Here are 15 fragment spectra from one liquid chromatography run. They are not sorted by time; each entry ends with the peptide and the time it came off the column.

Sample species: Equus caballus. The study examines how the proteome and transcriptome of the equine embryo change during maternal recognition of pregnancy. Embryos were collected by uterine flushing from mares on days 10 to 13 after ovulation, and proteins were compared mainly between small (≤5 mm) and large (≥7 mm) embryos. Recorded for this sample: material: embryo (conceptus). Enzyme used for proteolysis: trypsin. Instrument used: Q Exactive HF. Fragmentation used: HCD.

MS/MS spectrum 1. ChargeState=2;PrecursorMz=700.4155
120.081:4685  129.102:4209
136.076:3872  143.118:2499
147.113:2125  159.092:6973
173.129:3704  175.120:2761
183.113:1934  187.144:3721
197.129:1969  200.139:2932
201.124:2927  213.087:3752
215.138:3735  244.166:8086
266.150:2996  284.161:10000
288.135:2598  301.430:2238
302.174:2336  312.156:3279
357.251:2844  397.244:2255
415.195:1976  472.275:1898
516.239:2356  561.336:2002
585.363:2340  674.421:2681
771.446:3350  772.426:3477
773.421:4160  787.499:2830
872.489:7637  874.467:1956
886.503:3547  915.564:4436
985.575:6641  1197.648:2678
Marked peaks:
- 129.102: y1-H2O
- 147.113: y1
- 159.092: imm W
- 173.129: a2
- 183.113: b2-H2O
- 187.144: int(TL-CO)
- 197.129: int(TL-H2O)
- 201.124: b2
- 215.138: int(TL)
- 244.166: y2
- 284.161: b3-H2O
- 288.135: int(TW)
- 302.174: b3
- 357.251: y3
- 397.244: b4-H2O
- 472.275: y4
- 585.363: y5
- 771.446: y6
- 872.489: y7
- 985.575: y8
Possible identities:
* ISTLLTWLDLPK - 99%
tR = 48.3 min

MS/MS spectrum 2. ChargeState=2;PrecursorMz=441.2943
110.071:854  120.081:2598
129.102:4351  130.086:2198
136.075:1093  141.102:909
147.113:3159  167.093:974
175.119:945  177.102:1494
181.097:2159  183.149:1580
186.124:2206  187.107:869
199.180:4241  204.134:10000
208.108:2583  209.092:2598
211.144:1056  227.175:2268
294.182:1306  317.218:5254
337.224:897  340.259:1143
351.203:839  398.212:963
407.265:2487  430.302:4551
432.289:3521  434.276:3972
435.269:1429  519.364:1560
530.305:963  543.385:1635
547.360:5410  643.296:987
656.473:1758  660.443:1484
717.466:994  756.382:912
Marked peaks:
- 129.102: y1-H2O
- 130.086: y1-NH3
- 147.113: y1
- 183.149: int(PL-CO)
- 186.124: y2-H2O
- 187.107: y2-NH3
- 199.180: int(LI-CO)
- 204.134: y2
- 208.108: b2-H2O
- 209.092: b2-NH3
- 211.144: int(PL)
- 227.175: int(LI)
- 317.218: y3
- 340.259: int(LII)
- 430.302: y4
- 432.289: precursor-H2O 2+
- 434.276: b4-H2O
- 543.385: y5
- 547.360: b5-H2O
- 656.473: y6
- 660.443: b6-H2O
- 717.466: b7-H2O
Possible identities:
* QPLIIIGK - 99%
tR = 33.8 min

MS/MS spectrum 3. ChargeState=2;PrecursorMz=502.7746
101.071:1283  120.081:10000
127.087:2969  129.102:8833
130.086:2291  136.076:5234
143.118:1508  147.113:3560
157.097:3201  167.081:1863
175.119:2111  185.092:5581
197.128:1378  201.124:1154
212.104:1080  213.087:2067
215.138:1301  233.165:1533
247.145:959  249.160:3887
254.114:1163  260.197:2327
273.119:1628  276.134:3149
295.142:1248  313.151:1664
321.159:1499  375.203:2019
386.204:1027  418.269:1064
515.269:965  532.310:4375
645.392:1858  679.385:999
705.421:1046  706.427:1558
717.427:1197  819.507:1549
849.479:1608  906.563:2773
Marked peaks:
- 101.071: imm Q
- 120.081: imm F
- 129.102: y1-H2O
- 130.086: y1-NH3
- 147.113: y1
- 185.092: a2
- 201.124: y4-NH3 2+
- 213.087: b2
- 260.197: y2
- 273.119: int(NSA)
- 375.203: int(FIN)
- 386.204: int(INSA)
- 418.269: y4
- 532.310: y5
- 645.392: y6
Possible identities:
* (-17.03)-QTFINSAIK - 99%
tR = 38.5 min

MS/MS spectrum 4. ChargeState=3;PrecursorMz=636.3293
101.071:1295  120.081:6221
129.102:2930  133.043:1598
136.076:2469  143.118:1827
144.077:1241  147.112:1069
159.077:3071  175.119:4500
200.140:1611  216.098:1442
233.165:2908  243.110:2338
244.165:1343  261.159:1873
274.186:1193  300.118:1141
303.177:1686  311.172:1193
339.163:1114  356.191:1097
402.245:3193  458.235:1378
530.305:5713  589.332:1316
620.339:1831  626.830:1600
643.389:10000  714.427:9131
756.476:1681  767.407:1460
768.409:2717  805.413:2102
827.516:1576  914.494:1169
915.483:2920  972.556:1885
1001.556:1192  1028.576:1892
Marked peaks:
- 101.071: imm Q
- 120.081: imm F
- 133.043: imm C(cam)
- 175.119: y1
- 216.098: int(SQ)
- 233.165: a2
- 261.159: b2
- 274.186: y2
- 356.191: int(QQV)
- 402.245: y3
- 458.235: b4-H2O
- 530.305: y4
- 589.332: b5
- 643.389: y5
- 714.427: y6
- 805.413: b7
- 827.516: y7
Possible identities:
* FLSQIESDC(+57.02)LALQQVR - 99%
tR = 38.9 min

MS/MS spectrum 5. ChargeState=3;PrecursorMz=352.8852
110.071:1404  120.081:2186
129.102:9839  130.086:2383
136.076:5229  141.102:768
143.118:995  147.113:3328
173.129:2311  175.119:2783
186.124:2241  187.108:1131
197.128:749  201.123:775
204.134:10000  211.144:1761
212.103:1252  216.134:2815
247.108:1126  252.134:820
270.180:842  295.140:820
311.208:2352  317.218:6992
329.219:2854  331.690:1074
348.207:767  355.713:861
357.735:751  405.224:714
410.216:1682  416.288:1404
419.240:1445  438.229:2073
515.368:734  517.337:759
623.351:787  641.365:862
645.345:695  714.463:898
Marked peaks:
- 129.102: y1-H2O
- 130.086: y1-NH3
- 147.113: y1
- 173.129: int(TV-CO)
- 186.124: y2-H2O
- 187.108: y2-NH3
- 201.123: int(TV)
- 204.134: y2
- 211.144: int(LP)
- 212.103: int(PN)
- 216.134: b2
- 270.180: int(VLG)
- 311.208: b3-H2O
- 317.218: y3
- 329.219: b3
- 355.713: y7-H2O 2+
- 416.288: y4
- 517.337: y5
- 623.351: b6-H2O
- 641.365: b6
Possible identities:
* SKLPNTVLGK - 99%
tR = 26.5 min

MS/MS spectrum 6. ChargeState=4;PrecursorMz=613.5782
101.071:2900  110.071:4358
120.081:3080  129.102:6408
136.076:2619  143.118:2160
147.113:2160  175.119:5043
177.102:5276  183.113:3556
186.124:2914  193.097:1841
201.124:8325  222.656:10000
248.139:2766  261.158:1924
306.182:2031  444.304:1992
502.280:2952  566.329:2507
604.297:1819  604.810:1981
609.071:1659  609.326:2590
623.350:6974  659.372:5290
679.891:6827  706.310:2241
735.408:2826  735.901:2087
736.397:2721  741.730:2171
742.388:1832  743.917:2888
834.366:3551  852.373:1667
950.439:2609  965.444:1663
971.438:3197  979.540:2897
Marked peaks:
- 101.071: imm Q
- 110.071: imm H
- 175.119: y1
- 201.124: a2
- 222.656: y3 2+
- 444.304: y3
- 502.280: y8 2+
- 566.329: y9 2+
- 609.071: precursor-H2O 4+
- 609.326: precursor-NH3 4+
- 623.350: y10 2+
- 679.891: y11 2+
- 706.310: b7-H2O
- 735.408: y12-NH3 2+
- 741.730: y19 3+
- 743.917: y12 2+
- 834.366: b8-H2O
- 979.540: y16 2+
Possible identities:
* EVAGHTEQLQINKTEITDLRR - 99%
tR = 29.3 min

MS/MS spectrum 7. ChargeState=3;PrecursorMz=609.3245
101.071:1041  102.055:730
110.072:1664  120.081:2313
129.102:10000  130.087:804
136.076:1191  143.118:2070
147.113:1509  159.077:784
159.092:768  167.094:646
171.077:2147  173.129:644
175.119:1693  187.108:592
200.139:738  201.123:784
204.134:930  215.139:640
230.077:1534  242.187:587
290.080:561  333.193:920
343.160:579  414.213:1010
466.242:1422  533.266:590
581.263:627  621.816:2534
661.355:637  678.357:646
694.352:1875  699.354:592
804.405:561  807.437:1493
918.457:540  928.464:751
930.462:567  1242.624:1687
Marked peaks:
- 101.071: imm Q
- 110.072: imm H
- 136.076: imm Y
- 175.119: y1
- 242.187: b2
- 343.160: int(NDI)
- 466.242: y3
- 581.263: y4
- 621.816: y10 2+
- 678.357: y11 2+
- 694.352: y5
- 807.437: y6
- 1242.624: y10
Possible identities:
* LKNDIPNSHILDQYR - 99%
tR = 30.5 min

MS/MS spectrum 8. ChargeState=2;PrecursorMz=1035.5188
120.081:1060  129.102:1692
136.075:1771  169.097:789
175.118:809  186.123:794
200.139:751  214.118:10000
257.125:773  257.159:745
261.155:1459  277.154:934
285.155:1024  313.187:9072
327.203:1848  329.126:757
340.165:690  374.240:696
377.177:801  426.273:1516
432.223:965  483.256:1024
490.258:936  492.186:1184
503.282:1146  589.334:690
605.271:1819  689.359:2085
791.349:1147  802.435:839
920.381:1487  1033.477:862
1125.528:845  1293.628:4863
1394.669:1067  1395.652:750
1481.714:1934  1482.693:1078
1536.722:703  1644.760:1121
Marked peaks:
- 129.102: y1-H2O
- 136.075: imm Y
- 169.097: int(PA)
- 186.123: a2
- 214.118: b2
- 261.155: y2
- 277.154: int(LY)
- 313.187: b3
- 327.203: int(NVL)
- 329.126: int(PAC(+57.02))
- 374.240: y3
- 426.273: b4
- 503.282: y4
- 589.334: b5
- 605.271: int(PAC(+57.02)YL)
- 689.359: y5
- 791.349: int(PAC(+57.02)YLW)
- 802.435: y6
- 1125.528: y8
- 1293.628: y10
- 1394.669: y11
- 1481.714: y12
- 1644.760: y13
Possible identities:
* VNVLYSTPAC(+57.02)YLWELNK - 99%
tR = 45.6 min

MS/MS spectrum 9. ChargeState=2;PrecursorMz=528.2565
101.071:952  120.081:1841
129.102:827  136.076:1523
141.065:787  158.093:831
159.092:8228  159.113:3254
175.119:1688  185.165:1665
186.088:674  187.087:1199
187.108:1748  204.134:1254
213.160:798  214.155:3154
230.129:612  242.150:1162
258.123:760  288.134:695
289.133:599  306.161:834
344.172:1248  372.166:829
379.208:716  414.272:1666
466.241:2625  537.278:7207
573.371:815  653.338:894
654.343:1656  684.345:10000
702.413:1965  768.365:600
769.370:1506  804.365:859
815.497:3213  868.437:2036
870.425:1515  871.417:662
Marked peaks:
- 120.081: imm F
- 158.093: a3
- 159.092: imm W
- 175.119: y1
- 186.088: b3
- 230.129: int(AW-CO)
- 258.123: int(AW)
- 344.172: a4
- 372.166: b4
- 379.208: y3
- 466.241: y4
- 537.278: y5
- 684.345: y6
- 870.425: y7
Possible identities:
* GGAWFASFGR - 99%
tR = 38.9 min

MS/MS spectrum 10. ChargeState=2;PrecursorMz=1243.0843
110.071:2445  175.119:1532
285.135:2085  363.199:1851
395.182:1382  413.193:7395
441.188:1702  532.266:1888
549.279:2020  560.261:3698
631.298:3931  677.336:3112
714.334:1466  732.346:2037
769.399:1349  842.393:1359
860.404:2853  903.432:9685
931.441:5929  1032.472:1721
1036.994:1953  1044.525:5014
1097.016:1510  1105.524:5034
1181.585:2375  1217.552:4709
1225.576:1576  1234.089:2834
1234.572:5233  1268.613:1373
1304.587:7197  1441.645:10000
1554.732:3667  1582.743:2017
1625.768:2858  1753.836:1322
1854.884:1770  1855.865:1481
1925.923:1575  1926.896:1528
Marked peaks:
- 110.071: imm H
- 175.119: y1
- 285.135: int(HF)
- 363.199: y3
- 395.182: b3-H2O
- 413.193: b3
- 532.266: a4
- 549.279: y4
- 560.261: b4
- 631.298: b5
- 677.336: y5
- 714.334: b6-H2O
- 732.346: b6
- 842.393: b7-H2O
- 860.404: b7
- 903.432: y7
- 931.441: b8
- 1032.472: y8
- 1036.994: y18 2+
- 1044.525: b9
- 1097.016: y19-NH3 2+
- 1105.524: y19 2+
- 1181.585: b10
- 1217.552: y10
- 1234.089: precursor-H2O 2+
- 1234.572: precursor-NH3 2+
- 1268.613: b11
- 1304.587: y11
- 1441.645: y12
- 1554.732: y13
- 1582.743: b14
- 1625.768: y14
- 1753.836: y15
- 1854.884: y16
- 1925.923: y17
Possible identities:
* FQHFATQAIHSGQEPEQWTSR - 99%
tR = 30.0 min

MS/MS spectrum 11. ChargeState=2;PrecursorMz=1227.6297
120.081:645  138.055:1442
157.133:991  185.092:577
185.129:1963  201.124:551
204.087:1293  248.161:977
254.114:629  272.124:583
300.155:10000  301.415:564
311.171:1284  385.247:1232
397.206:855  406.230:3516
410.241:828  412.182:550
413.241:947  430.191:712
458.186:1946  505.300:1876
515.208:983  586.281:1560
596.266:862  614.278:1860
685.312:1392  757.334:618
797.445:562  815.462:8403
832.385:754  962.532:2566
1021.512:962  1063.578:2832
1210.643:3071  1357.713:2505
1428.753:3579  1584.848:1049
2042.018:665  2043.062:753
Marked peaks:
- 120.081: imm F
- 157.133: a2
- 185.092: int(PS)
- 185.129: b2
- 248.161: y2
- 254.114: int(PSS-H2O)
- 272.124: int(PSS)
- 300.155: b3
- 311.171: int(PNV)
- 385.247: a4
- 406.230: y4
- 410.241: int(PNVV)
- 413.241: b4
- 458.186: int(PSSGE)
- 505.300: y5
- 515.208: int(PSSGEG)
- 797.445: y8-H2O
- 815.462: y8
- 962.532: y9
- 1021.512: y20 2+
- 1063.578: y10
- 1210.643: y11
- 1357.713: y12
- 1428.753: y13
- 1584.848: y15
- 2042.018: y20
Possible identities:
* ALDLPSSGEGVAFFTFPNVVSATK - 99%
tR = 48.3 min

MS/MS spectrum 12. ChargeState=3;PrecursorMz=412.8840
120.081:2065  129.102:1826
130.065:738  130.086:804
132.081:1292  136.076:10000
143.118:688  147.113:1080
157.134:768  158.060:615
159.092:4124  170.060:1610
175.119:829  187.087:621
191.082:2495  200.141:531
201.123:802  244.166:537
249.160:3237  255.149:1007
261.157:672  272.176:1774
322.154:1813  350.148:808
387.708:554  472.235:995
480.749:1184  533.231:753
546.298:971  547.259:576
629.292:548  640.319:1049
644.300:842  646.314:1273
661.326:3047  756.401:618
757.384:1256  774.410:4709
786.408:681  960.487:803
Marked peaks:
- 129.102: y1-H2O
- 130.086: y1-NH3
- 136.076: imm Y
- 147.113: y1
- 159.092: imm W
- 187.087: y3-NH3 2+
- 249.160: a2
- 261.157: y2
- 322.154: int(YW-CO)
- 350.148: int(YW)
- 387.708: y6 2+
- 472.235: y7-NH3 2+
- 480.749: y7 2+
- 546.298: y4
- 644.300: y5-NH3
- 661.326: y5
- 756.401: y6-H2O
- 757.384: y6-NH3
- 774.410: y6
- 960.487: y7
Possible identities:
* LYWIDRENK - 99%
tR = 30.7 min

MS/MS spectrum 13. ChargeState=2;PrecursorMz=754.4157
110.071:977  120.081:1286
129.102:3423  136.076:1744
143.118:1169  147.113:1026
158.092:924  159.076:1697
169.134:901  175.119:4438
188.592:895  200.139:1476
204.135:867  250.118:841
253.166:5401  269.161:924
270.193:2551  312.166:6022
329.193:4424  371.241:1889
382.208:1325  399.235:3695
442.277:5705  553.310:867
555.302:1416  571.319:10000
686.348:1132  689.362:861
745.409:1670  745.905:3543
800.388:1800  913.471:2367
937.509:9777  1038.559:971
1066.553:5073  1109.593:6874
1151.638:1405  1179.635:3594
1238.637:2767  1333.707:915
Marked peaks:
- 158.092: y1-NH3
- 175.119: y1
- 253.166: b2-NH3
- 270.193: b2
- 312.166: y3-NH3
- 329.193: y3
- 371.241: a3
- 382.208: b3-NH3
- 399.235: b3
- 442.277: y4
- 553.310: y5-H2O
- 555.302: y10 2+
- 571.319: y5
- 686.348: y6
- 689.362: y12-NH3 2+
- 745.409: precursor-H2O 2+
- 745.905: precursor-NH3 2+
- 800.388: y7
- 913.471: y8
- 937.509: b8
- 1038.559: a9
- 1066.553: b9
- 1109.593: y10
- 1151.638: a10
- 1179.635: b10
- 1238.637: y11
- 1333.707: b12
Possible identities:
* LREPVLNDELPGR - 99%
tR = 30.9 min

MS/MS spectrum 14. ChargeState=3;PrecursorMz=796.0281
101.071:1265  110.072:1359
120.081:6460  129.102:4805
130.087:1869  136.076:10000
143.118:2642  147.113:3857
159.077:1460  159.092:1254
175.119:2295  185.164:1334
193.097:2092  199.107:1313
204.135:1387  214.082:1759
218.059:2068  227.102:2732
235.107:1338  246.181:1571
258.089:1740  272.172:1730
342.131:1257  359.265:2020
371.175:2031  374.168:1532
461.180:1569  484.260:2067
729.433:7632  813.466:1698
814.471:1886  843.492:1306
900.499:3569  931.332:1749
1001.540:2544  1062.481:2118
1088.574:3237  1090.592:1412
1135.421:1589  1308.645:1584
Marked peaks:
- 120.081: imm F
- 129.102: y1-H2O
- 130.087: y1-NH3
- 136.076: imm Y
- 147.113: y1
- 159.077: int(TG)
- 199.107: int(PE-CO)
- 218.059: b2
- 227.102: int(PE)
- 246.181: y2
- 258.089: int(PC(+57.02))
- 342.131: int(EDP)
- 359.265: y3
- 371.175: int(PC(+57.02)I)
- 374.168: int(PEF)
- 461.180: b5
- 484.260: int(PC(+57.02)IL)
- 729.433: y6
- 900.499: y8
- 931.332: b9
- 1001.540: y9
- 1088.574: y10
- 1135.421: b11
- 1308.645: y12
Possible identities:
* GC(+57.02)SGVEDPEFGYSTGNPC(+57.02)ILVK - 99%
tR = 37.7 min

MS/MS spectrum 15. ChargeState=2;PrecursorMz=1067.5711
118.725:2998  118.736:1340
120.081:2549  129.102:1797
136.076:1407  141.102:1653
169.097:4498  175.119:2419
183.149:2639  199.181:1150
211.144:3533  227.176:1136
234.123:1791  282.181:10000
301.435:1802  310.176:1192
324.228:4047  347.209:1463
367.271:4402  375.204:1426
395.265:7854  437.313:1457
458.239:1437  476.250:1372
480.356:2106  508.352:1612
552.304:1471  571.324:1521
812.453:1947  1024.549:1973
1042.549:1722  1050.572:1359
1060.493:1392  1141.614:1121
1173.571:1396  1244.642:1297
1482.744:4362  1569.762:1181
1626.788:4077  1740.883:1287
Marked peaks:
- 120.081: imm F
- 129.102: y1-H2O
- 136.076: imm Y
- 141.102: a2
- 169.097: b2
- 183.149: int(PI-CO)
- 199.181: int(II-CO)
- 211.144: int(PI)
- 227.176: int(II)
- 282.181: b3
- 310.176: y2
- 324.228: int(PII)
- 367.271: a4
- 395.265: b4
- 437.313: int(PIIL)
- 480.356: a5
- 508.352: b5
- 552.304: y4
- 812.453: y6
- 1042.549: y8
- 1141.614: y9
- 1482.744: y12
- 1569.762: y13
- 1626.788: y14
Possible identities:
* APIILGSPEDVTEFLELYK - 99%
tR = 49.0 min